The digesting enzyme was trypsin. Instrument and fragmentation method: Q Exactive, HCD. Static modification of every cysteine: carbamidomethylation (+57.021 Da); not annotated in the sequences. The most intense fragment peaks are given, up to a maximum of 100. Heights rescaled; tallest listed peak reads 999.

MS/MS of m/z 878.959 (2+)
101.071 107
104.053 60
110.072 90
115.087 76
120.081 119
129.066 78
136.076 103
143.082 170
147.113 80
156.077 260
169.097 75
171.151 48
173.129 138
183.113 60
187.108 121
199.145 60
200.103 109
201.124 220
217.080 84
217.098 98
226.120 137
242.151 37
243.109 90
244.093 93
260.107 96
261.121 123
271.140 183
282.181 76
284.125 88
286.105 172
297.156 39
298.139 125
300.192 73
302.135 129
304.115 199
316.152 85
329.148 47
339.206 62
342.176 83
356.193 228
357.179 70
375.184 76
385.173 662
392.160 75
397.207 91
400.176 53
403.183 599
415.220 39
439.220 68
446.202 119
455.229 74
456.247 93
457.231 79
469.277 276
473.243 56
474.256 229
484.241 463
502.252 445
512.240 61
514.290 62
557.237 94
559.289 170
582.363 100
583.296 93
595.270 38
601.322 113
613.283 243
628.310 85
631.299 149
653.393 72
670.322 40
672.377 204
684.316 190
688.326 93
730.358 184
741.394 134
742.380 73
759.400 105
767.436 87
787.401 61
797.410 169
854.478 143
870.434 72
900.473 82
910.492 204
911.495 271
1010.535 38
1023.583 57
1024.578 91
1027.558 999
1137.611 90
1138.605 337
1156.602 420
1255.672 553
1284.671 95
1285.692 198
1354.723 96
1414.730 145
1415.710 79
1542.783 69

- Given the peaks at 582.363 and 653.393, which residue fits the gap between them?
  A gap of 71.030 fits alanine (A), residue mass 71.037.

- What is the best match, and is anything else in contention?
  VSDTVVEPYNAILSIH
Confidence: 0.99
Also possible: n/a

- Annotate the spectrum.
  - 156.077: y1 +H
- 356.193: y3 +SI
- 469.277: y4 +L
- 582.363: y5 +I
- 653.393: y6 +A
- 767.436: y7 +N
- 1027.558: y9 +PY
- 1156.602: y10 +E
- 1255.672: y11 +V
- 187.108: b2 +VS
- 302.135: b3 +D
- 403.183: b4 +T
- 502.252: b5 +V
- 601.322: b6 +V
- 730.358: b7 +E
- 1010.535: y9-NH3
- 169.097: b2-H2O
- 284.125: b3-H2O
- 385.173: b4-H2O
- 484.241: b5-H2O
- 474.256: a5
- 171.151: int(VV-CO)
- 173.129: int(TV-CO)
- 183.113: int(TV-H2O)
- 199.145: int(VV)
- 201.124: int(TV)
- 217.080: int(DT)
- 282.181: int(TVV-H2O)
- 286.105: int(SDT-H2O)
- 298.139: int(DTV-H2O)
- 300.192: int(TVV)
- 304.115: int(SDT)
- 316.152: int(DTV)
- 415.220: int(DTVV)
- 446.202: int(PYNA)
- 559.289: int(PYNAI)
- 672.377: int(PYNAIL)
- 110.072: immonium H
- 136.076: immonium Y

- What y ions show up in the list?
  y1, y3, y4, y5, y6, y7, y9, y10 and y11.

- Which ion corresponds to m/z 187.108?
  m/z 187.108 is assigned as b2, that is, the first 2 residues (VS), charge 1+.

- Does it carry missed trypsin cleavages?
  It has none.

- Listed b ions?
  b2, b3, b4, b5, b6 and b7.